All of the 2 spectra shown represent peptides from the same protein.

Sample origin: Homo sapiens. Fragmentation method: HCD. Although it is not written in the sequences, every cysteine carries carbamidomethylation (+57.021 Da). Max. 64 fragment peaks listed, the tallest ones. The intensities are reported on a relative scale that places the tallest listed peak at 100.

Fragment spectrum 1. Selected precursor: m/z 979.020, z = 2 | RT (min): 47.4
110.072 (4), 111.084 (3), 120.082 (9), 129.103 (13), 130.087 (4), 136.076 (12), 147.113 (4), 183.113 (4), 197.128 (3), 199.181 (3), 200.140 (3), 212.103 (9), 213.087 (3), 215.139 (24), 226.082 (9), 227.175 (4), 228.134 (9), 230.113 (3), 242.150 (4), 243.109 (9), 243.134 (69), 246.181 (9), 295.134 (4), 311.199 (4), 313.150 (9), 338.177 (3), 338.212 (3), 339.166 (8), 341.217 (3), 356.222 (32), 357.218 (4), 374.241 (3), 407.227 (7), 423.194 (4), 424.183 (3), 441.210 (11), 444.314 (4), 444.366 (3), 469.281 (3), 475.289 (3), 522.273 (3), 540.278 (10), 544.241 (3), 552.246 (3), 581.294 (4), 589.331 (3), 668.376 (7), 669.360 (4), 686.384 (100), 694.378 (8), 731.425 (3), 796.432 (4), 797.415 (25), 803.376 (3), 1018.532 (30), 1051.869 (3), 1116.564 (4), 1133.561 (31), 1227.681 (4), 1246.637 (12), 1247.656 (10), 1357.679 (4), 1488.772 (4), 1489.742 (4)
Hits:
1. LELLNQLDGFQPNTQVK | high, 99%
Annotation:
120.082	imm. F
129.103	y1-H2O
130.087	y1-NH3
147.113	y1
199.181	internal LL-CO
200.140	internal LN-CO
212.103	internal PN
215.139	a2
227.175	internal LL
228.134	internal LN
230.113	internal TQ
242.150	internal QL
243.109	internal NQ
243.134	b2
246.181	y2
313.150	internal PNT
338.212	b3-H2O
341.217	internal LLN
356.222	b3
357.218	y3-NH3
374.241	y3
441.210	internal QPNT
469.281	internal LLNQ
475.289	y4
540.278	internal PNTQV
589.331	y5
668.376	y6-H2O
669.360	y6-NH3
686.384	y6
694.378	b6-NH3
796.432	y7-H2O
797.415	y7-NH3
1018.532	y9
1133.561	y10
1246.637	y11
1357.679	y12-NH3

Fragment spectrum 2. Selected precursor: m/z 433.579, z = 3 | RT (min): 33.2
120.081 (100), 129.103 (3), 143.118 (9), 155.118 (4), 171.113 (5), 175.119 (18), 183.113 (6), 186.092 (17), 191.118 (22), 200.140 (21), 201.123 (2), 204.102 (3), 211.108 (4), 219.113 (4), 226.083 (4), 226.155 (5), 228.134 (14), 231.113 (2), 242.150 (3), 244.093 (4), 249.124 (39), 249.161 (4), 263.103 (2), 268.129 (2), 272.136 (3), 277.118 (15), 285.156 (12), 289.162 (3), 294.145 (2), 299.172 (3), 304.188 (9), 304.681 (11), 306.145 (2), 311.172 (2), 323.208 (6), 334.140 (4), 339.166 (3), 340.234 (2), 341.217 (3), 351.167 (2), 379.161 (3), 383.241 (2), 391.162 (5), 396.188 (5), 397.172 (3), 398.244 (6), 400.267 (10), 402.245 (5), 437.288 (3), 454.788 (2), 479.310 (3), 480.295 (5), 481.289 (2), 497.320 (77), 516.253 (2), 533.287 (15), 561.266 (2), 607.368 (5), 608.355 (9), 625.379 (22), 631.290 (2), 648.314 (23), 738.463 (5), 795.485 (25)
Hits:
1. FENLGIQPPKGV | fairly high, 90%
Annotation:
120.081	imm. F
249.124	a2
249.161	y5++
277.118	b2
304.681	y6-NH3++
383.241	y4-NH3
391.162	b3
398.244	y8++
400.267	y4
454.788	y9++
480.295	y5-NH3
497.320	y5
561.266	b5
608.355	y6-NH3
625.379	y6
738.463	y7
795.485	y8

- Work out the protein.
  26S proteasome regulatory subunit 6A (PSMC3, P17980).

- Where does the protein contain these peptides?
  FENLGIQPPKGV (212-223), LELLNQLDGFQPNTQVK (311-327).

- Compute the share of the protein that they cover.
  29 out of 439 residues (7%).